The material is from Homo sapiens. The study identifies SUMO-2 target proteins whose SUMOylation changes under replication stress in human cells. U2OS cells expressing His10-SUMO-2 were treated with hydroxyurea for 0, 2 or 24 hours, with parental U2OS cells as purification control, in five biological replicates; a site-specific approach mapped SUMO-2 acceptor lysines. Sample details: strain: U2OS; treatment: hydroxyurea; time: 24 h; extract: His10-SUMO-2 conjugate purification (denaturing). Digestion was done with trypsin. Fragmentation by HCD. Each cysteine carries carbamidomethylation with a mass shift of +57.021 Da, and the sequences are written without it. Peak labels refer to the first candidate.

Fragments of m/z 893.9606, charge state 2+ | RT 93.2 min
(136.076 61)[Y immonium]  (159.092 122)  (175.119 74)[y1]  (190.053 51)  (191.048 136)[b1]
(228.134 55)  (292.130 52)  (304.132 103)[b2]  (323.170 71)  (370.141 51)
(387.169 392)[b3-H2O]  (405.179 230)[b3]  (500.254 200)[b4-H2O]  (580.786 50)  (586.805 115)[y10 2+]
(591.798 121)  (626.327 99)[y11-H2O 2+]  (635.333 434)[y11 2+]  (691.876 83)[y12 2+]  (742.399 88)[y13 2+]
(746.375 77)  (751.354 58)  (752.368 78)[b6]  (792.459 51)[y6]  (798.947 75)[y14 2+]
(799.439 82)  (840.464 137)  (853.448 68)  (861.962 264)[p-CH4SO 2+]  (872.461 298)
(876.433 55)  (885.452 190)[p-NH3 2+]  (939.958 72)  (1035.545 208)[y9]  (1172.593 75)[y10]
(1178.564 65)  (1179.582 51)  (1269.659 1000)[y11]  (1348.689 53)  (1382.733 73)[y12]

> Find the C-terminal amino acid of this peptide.
R = arginine.

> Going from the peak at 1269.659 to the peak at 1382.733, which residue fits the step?
The separation is 113.074, consistent with leucine or isoleucine (L/I) at residue mass 113.084.

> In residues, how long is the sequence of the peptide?
Number of residues: 15.

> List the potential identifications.
1) [Carbamyl]-M[Oxidation]LTLPHGADEVYILR (0.99)

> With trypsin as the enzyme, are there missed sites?
No.

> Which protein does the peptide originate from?
Zinc finger protein 644 (ZNF644, Q9H582), residues 1248 to 1262.

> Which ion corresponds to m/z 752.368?
m/z: 752.368 | Ion: b6 | Description: the first 6 residues (MLTLPH), charge 1+